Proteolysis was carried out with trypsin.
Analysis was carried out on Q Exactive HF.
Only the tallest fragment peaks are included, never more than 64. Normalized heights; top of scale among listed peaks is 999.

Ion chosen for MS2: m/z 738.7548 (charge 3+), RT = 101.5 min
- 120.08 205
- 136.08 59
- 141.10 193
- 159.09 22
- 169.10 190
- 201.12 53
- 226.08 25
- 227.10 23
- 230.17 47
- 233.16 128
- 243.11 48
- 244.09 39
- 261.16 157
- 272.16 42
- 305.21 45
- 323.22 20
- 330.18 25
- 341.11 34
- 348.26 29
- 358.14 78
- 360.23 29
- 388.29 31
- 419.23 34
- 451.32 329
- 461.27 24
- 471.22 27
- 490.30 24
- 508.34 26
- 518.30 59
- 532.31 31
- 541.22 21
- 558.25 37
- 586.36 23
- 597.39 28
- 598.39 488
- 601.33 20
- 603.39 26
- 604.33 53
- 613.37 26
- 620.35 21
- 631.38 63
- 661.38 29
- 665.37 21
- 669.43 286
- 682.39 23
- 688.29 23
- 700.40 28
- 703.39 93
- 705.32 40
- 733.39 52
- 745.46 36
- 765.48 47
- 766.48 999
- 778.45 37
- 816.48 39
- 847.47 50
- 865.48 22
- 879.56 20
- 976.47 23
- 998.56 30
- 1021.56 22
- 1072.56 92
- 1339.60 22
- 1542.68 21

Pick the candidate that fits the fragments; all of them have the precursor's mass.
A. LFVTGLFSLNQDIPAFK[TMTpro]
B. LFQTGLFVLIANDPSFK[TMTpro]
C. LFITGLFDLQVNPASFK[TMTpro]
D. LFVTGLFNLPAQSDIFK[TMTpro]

Candidate A, LFVTGLFSLNQDIPAFK[TMTpro].

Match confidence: 99%
Labelled peaks: [(451.32, "y1+"), (598.39, "y2+"), (669.43, "y3+"), (766.48, "y4+"), (879.56, "y5+"), (261.16, "b2+"), (360.23, "b3+"), (461.27, "b4+"), (518.30, "b5+"), (631.38, "b6+"), (778.45, "b7+"), (865.48, "b8+"), (613.37, "b6-H2O+"), (847.47, "b8-H2O+"), (233.16, "a2+"), (490.30, "a5+"), (603.39, "a6+"), (141.10, "internal PA-CO"), (169.10, "internal PA"), (201.12, "internal VT"), (243.11, "internal NQ"), (244.09, "internal QD"), (272.16, "internal TGL"), (358.14, "internal NQD"), (419.23, "internal TGLF"), (471.22, "internal LNQD"), (120.08, "imm. F"), (305.21, "intact tag")]